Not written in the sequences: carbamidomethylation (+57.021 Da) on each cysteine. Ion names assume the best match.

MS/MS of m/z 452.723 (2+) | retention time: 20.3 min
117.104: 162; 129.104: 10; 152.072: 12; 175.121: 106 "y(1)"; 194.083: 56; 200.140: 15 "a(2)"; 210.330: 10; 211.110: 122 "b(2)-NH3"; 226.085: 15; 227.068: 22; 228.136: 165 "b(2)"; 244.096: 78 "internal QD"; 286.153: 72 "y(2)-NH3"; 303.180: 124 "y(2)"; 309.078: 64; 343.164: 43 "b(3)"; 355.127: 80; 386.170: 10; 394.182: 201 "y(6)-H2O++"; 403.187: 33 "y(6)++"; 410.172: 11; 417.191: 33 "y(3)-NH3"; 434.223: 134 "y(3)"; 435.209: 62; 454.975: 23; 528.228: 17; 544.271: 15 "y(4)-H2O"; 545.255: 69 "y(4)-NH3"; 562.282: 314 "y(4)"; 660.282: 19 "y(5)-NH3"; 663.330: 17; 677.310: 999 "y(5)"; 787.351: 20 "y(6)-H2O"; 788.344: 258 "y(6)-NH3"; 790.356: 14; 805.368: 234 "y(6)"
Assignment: VQDQMQR (confidence 99%)
PTMs: none | Monoisotopic mass: 903.4233 Da | Explained intensity: 84% | Protein match: NudC domain-containing protein 2 (NUDCD2, Q8WVJ2) | Position in protein: 114-120 | Observed mass: 903.431 Da | Stretches of unproven order: none

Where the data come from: Sampled organism(s): Homo sapiens. Fragmented by HCD.